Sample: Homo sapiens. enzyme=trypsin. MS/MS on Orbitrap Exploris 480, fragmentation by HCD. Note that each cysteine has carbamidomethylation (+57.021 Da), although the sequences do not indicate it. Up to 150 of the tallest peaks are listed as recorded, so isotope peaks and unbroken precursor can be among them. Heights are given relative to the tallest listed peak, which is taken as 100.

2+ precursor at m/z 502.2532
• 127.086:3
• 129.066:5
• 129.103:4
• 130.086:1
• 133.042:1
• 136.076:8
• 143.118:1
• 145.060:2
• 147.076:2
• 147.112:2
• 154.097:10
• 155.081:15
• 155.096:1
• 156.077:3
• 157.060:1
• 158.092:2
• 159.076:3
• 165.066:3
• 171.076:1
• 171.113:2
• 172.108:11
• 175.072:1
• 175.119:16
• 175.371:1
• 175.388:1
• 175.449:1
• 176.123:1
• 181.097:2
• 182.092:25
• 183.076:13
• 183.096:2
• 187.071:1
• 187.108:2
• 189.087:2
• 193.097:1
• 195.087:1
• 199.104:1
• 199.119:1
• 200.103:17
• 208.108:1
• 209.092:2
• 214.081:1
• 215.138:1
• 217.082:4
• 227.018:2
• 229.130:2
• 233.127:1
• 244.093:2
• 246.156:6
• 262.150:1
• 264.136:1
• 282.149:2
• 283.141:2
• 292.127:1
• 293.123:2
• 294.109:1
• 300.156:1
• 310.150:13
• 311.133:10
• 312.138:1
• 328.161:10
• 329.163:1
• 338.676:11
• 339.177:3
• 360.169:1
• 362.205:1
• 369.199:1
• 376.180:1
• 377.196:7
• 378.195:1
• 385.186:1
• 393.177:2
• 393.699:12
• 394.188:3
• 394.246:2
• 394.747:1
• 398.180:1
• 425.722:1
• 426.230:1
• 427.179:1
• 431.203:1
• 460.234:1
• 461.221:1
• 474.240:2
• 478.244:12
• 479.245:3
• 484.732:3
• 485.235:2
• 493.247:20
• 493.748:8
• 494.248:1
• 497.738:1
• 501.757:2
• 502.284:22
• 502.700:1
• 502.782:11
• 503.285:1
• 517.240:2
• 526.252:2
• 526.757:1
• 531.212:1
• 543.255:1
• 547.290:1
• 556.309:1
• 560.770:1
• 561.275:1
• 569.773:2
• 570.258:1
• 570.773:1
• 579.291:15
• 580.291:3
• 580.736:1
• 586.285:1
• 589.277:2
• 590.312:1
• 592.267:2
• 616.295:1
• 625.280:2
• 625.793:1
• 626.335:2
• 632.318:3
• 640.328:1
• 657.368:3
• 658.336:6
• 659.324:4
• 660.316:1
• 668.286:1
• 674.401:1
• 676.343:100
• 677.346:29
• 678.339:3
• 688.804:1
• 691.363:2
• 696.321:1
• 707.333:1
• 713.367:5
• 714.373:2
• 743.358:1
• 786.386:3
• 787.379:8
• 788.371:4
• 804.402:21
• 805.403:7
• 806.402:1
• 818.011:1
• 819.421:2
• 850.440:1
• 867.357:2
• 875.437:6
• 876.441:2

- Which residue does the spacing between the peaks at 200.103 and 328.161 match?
  Subtraction gives 128.058, which matches the residue mass of glutamine (Q) (128.059).

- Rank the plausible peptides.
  {"QAQPTTMAR": "99%"}

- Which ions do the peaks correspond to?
  175.119 is y1, 246.156 is y2, 377.196 is y3, 478.244 is y4, 579.291 is y5, 676.343 is y6, 338.676 is y6^2, 804.402 is y7, 875.437 is y8, 200.103 is b2, 328.161 is b3, 158.092 is y1-17, 229.130 is y2-17, 360.169 is y3-17, 460.234 is y4-18, 461.221 is y4-17, 561.275 is y5-18, 658.336 is y6-18, 659.324 is y6-17, 786.386 is y7-18, 787.379 is y7-17, 393.699 is y7-18^2, 394.188 is y7-17^2, 182.092 is b2-18, 183.076 is b2-17, 310.150 is b3-18, 311.133 is b3-17, 172.108 is a2, 493.247 is parent-18^2, 300.156 is PTT internal, 183.096 is b2-18 13C, 312.138 is b3-17 13C, 329.163 is b3 13C, 339.177 is y6^2 13C, 479.245 is y4 13C, 493.748 is parent-18^2 13C, 494.248 is parent-18^2 13C2, 580.291 is y5 13C, 677.346 is y6 13C, 805.403 is y7 13C, 806.402 is y7 13C2, 876.441 is y8 13C

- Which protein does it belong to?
  Kappa-casein (CSN3, P02668, Bos taurus), residues 110 to 118.